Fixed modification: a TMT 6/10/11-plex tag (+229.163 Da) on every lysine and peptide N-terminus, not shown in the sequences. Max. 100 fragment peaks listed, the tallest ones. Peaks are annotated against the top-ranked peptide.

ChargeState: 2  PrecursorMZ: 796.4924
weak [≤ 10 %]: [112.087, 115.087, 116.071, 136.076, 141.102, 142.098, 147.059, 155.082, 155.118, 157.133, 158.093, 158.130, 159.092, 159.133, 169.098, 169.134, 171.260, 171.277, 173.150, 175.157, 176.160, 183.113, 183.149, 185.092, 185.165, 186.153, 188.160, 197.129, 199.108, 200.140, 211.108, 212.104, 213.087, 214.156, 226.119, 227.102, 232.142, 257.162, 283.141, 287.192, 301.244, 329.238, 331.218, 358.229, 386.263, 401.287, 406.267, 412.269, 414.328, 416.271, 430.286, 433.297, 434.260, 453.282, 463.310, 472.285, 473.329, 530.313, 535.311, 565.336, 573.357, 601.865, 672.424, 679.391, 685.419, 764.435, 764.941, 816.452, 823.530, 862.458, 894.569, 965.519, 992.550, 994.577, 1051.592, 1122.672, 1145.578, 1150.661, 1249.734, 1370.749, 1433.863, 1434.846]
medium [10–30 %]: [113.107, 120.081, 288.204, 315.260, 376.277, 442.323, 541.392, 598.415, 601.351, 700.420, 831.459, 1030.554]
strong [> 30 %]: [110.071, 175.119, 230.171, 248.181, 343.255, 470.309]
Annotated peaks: 175.119 y1, 470.309 y4, 994.577 y9, 1051.592 y10, 1150.661 y11, 1249.734 y12, 343.255 b1, 442.323 b2, 541.392 b3, 598.415 b4, 823.530 b6, 894.569 b7, 1122.672 b9, 158.093 y1-NH3, 257.162 y2-NH3, 453.282 y4-NH3, 315.260 a1, 414.328 a2, 283.141 internal GPQ, 112.087 R-NH3 immonium, 230.171 intact tag
Candidate peptides: {"LVVGPQALDPVVR": 0.99}
Molecular formula: C70[13C]4H127N18[15N]O19; Error: +2.7 ppm; Backbone bonds with an ion: 8 of 12; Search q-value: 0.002; Protein match: Haloacid dehalogenase-like hydrolase domain-containing protein 3 (HDHD3, Q9BSH5); Position in protein: 210-222; Organism: Homo sapiens; Specificity: one end was not made by the enzyme; Order not fixed by the main ion series: P5-Q6, L8-D9, P10-V12

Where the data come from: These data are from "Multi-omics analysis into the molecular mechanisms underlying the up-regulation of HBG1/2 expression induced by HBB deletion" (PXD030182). Derived from Homo sapiens. Sample details: strain: HUDEP2; material: cells; mixed conditions: wild type and HBB knockout. Digestion enzyme: trypsin. Acquisition: HCD on LTQ Orbitrap.